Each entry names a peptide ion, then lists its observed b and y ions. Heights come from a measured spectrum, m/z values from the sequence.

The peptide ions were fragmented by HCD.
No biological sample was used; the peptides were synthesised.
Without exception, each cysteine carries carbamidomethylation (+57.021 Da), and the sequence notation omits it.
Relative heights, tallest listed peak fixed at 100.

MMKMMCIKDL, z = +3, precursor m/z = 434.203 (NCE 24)
132.10 5 (y1+) / 244.66 1 (y4++) / 247.13 5 (y2+) / 261.62 1 (b4++) / 263.09 3 (b2+) / 324.67 1 (y5++)
327.14 1 (b5++) / 375.22 8 (y3+) / 390.19 1 (y6++) / 391.18 4 (b3+) / 407.15 1 (b6++) / 455.71 1 (y7++)
488.31 7 (y4+) / 519.76 38 (y8++) / 522.22 4 (b4+) / 527.74 1 (b8++) / 585.28 100 (y9++) / 648.34 9 (y5+)
653.26 1 (b5+) / 779.38 6 (y6+) / 813.29 1 (b6+) / 910.42 12 (y7+) / 926.38 1 (b7+) / 1038.51 2 (y8+)

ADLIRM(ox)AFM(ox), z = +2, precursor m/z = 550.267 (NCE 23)
166.05 99 (y1+) / 187.07 9 (b2+) / 300.16 35 (b3+) / 313.12 48 (y2+) / 358.69 1 (b6++) / 384.16 6 (y3+)
394.21 7 (b7++) / 400.69 3 (y6++) / 413.24 10 (b4+) / 457.24 47 (y7++) / 467.74 9 (b8++) / 514.75 8 (y8++)
531.19 8 (y4+) / 569.34 11 (b5+) / 687.30 67 (y5+) / 716.38 10 (b6+) / 787.41 51 (b7+) / 800.38 39 (y6+)
913.46 14 (y7+) / 934.48 100 (b8+) / 1028.49 3 (y8+)

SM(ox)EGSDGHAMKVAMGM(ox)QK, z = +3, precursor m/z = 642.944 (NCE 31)
147.11 6 (y1+) / 235.07 44 (b2+) / 275.17 6 (y2+) / 364.12 13 (b3+) / 409.14 4 (b8++) / 454.74 3 (y8++)
479.23 11 (y4+) / 520.26 6 (y9++) / 610.27 20 (y5+) / 624.31 4 (y11++) / 652.82 20 (y12++) / 681.31 27 (y6+)
710.33 6 (y13++) / 753.85 11 (y14++) / 780.37 23 (y7+) / 782.36 64 (y15++) / 846.88 100 (y16++) / 908.47 6 (y8+)
1039.51 16 (y9+) / 1110.55 6 (y10+)

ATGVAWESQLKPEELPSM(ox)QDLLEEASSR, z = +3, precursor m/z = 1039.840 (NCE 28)
173.09 15 (b2+) / 175.12 11 (y1+) / 230.11 15 (b3+) / 262.15 7 (y2+) / 329.18 55 (b4+) / 349.18 21 (y3+)
400.22 25 (b5+) / 420.22 31 (y4+) / 549.26 40 (y5+) / 586.30 23 (b6+) / 586.31 23 (b11++) / 647.80 6 (y11++)
678.31 66 (y6+) / 691.32 4 (y12++) / 715.34 29 (b7+) / 739.84 100 (y13++) / 791.39 66 (y7+) / 796.39 14 (y14++)
802.37 10 (b8+) / 904.47 58 (y8+) / 930.43 15 (b9+) / 973.95 16 (y17++) / 1019.50 42 (y9+) / 1038.00 25 (y18++)
1043.52 23 (b10+) / 1094.54 9 (y19++) / 1147.56 41 (y10+) / 1158.57 6 (y20++) / 1171.61 7 (b11+) / 1202.09 23 (y21++)
1266.61 15 (y22++) / 1294.59 9 (y11+) / 1359.65 25 (y23++) / 1381.63 19 (y12+) / 1395.17 27 (y24++) / 1397.71 6 (b13+)
1478.68 66 (y13+) / 1526.75 8 (b14+) / 1591.76 4 (y14+) / 1639.83 20 (b15+) / 1946.90 20 (y17+)

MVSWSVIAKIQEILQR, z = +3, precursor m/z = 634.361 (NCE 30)
175.12 5 (y1+) / 231.12 28 (b2+) / 303.18 2 (y2+) / 318.15 12 (b3+) / 416.26 6 (y3+) / 514.32 9 (y8++)
529.35 2 (y4+) / 549.84 12 (y9++) / 606.38 19 (y10++) / 655.91 20 (y11++) / 658.39 8 (y5+) / 699.43 54 (y12++)
786.45 17 (y6+) / 792.47 23 (y13++) / 835.98 100 (y14++) / 885.52 13 (y15++) / 899.53 21 (y7+) / 1027.63 13 (y8+)
1098.66 16 (y9+) / 1211.75 7 (y10+)

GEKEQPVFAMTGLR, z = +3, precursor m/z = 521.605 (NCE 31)
175.12 8 (y1+) / 187.07 5 (b2+) / 286.64 4 (b5++) / 288.20 1 (y2+) / 289.16 1 (y5++) / 335.16 15 (b6++)
345.22 13 (y3+) / 384.70 5 (b7++) / 398.21 1 (y7++) / 444.21 2 (b4+) / 446.27 27 (y4+) / 458.23 2 (b8++)
560.30 4 (y10++) / 572.27 47 (b5+) / 577.31 39 (y5+) / 648.35 48 (y6+) / 669.32 8 (b6+) / 688.87 2 (y12++)
768.39 15 (b7+) / 795.42 100 (y7+) / 894.49 2 (y8+) / 915.46 4 (b8+) / 986.49 4 (b9+)

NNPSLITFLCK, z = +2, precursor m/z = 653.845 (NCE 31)
147.11 8 (y1+) / 229.09 51 (b2+) / 307.14 38 (y2+) / 326.15 6 (b3+) / 413.18 2 (b4+) / 420.23 21 (y3+)
539.80 51 (y9++) / 567.30 28 (y4+) / 639.35 2 (b6+) / 668.34 66 (y5+) / 781.43 58 (y6+) / 894.51 33 (y7+)
981.54 40 (y8+) / 1078.60 100 (y9+)

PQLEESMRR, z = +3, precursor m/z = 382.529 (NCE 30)
175.12 31 (y1+) / 226.12 21 (b2+) / 231.63 1 (y3++) / 275.15 23 (y4++) / 331.22 1 (y2+) / 339.20 4 (b3+)
339.67 29 (y5++) / 404.19 20 (y6++) / 460.73 100 (y7++) / 462.26 1 (y3+) / 468.25 2 (b4+) / 486.23 2 (b8++)
524.76 97 (y8++) / 549.29 5 (y4+) / 678.34 6 (y5+) / 807.38 6 (y6+) / 920.46 1 (y7+)

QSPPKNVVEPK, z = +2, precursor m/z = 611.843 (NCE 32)
147.11 7 (y1+) / 216.10 15 (b2+) / 244.17 77 (y2+) / 313.15 2 (b3+) / 373.21 5 (y3+) / 407.25 1 (y7++)
455.77 10 (y8++) / 472.28 3 (y4+) / 504.30 100 (y9++) / 547.81 8 (y10++) / 571.34 3 (y5+) / 685.39 8 (y6+)
813.48 5 (y7+) / 850.48 1 (b8+) / 910.54 20 (y8+) / 979.52 4 (b9+) / 1007.59 39 (y9+) / 1094.62 1 (y10+)

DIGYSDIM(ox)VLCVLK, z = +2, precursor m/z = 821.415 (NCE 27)
147.11 23 (y1+) / 229.12 62 (b2+) / 260.20 24 (y2+) / 286.14 100 (b3+) / 359.27 15 (y3+) / 439.75 2 (y7++)
449.20 20 (b4+) / 496.29 7 (y8++) / 519.30 60 (y4+) / 536.24 15 (b5+) / 553.80 2 (y9++) / 597.32 11 (y10++)
632.38 35 (y5+) / 651.26 9 (b6+) / 678.85 12 (y11++) / 707.36 13 (y12++) / 731.45 24 (y6+) / 763.90 2 (y13++)
764.35 7 (b7+) / 878.48 52 (y7+) / 911.38 4 (b8+) / 991.57 21 (y8+) / 1010.45 5 (b9+) / 1106.59 32 (y9+)
1123.53 4 (b10+) / 1193.63 90 (y10+) / 1283.56 2 (b11+) / 1356.69 8 (y11+) / 1382.63 1 (b12+) / 1413.71 34 (y12+)
1495.72 1 (b13+)

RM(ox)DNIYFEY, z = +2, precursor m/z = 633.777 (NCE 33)
182.08 53 (y1+) / 267.11 2 (b4++) / 304.14 1 (b2+) / 323.65 4 (b5++) / 405.18 3 (b6++) / 419.17 9 (b3+)
458.19 4 (y3+) / 533.21 22 (b4+) / 646.30 95 (b5+) / 809.36 100 (b6+) / 956.43 38 (b7+) / 1085.47 18 (b8+)

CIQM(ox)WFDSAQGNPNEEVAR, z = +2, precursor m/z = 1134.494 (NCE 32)
175.12 18 (y1+) / 246.16 23 (y2+) / 274.12 17 (b2+) / 402.18 42 (b3+) / 474.27 12 (y4+) / 549.22 31 (b4+)
814.41 100 (y7+) / 882.36 11 (b6+) / 928.45 18 (y8+) / 985.47 56 (y9+) / 1113.53 31 (y10+) / 1184.57 32 (y11+)
1271.60 57 (y12+) / 1386.62 50 (y13+) / 1533.69 35 (y14+)